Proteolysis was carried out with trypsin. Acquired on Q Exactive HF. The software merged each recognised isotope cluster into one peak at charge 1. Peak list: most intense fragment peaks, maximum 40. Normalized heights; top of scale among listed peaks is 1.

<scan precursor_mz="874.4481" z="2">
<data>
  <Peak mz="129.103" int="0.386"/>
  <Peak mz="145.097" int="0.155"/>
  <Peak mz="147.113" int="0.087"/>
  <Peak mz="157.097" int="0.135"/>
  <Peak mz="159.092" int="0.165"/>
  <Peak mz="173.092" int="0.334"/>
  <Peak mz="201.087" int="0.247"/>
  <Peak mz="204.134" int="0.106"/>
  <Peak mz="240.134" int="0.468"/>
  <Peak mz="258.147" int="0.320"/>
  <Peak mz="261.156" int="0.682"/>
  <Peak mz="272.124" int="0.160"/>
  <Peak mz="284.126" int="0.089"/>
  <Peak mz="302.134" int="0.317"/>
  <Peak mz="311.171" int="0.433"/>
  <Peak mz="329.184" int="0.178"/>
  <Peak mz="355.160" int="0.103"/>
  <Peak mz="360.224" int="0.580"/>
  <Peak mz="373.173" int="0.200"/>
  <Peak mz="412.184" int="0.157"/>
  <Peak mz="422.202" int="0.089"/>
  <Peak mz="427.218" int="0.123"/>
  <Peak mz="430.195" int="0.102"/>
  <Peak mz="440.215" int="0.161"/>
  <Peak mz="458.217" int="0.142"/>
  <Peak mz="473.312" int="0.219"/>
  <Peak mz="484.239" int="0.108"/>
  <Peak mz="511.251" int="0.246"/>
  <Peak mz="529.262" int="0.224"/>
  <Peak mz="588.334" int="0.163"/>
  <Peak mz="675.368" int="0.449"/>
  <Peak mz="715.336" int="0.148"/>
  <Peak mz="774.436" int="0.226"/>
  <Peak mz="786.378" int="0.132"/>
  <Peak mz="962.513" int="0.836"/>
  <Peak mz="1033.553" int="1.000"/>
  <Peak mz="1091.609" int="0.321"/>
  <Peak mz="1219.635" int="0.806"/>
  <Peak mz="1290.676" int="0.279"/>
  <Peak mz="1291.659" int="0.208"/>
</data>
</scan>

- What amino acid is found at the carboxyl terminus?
  Lysine (K)

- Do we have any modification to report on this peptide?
  None.

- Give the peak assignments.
  147.113 = y1 +K; 204.134 = y2 +G; 261.156 = y3 +G; 360.224 = y4 +V; 473.312 = y5 +I; 588.334 = y6 +D; 675.368 = y7 +S; 774.436 = y8 +V; 962.513 = y10 +ST; 1033.553 = y11 +A; 1219.635 = y12 +W; 1290.676 = y13 +A; 157.097 = b2 +GV; 258.147 = b3 +T; 329.184 = b4 +A; 529.262 = b6 +EA; 715.336 = b7 +W; 786.378 = b8 +A; 240.134 = b3-H2O; 311.171 = b4-H2O; 440.215 = b5-H2O; 511.251 = b6-H2O; 129.103 = a2; 145.097 = TA-CO internal; 173.092 = TA internal; 201.087 = AE internal; 272.124 = AEA internal; 284.126 = TAE-H2O internal; 302.134 = TAE internal; 373.173 = TAEA internal; 159.092 = W immonium

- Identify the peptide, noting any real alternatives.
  {"GVTAEAWASTVSDIVGGK": "very high"}

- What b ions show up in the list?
  b2, b3, b4, b6, b7 and b8.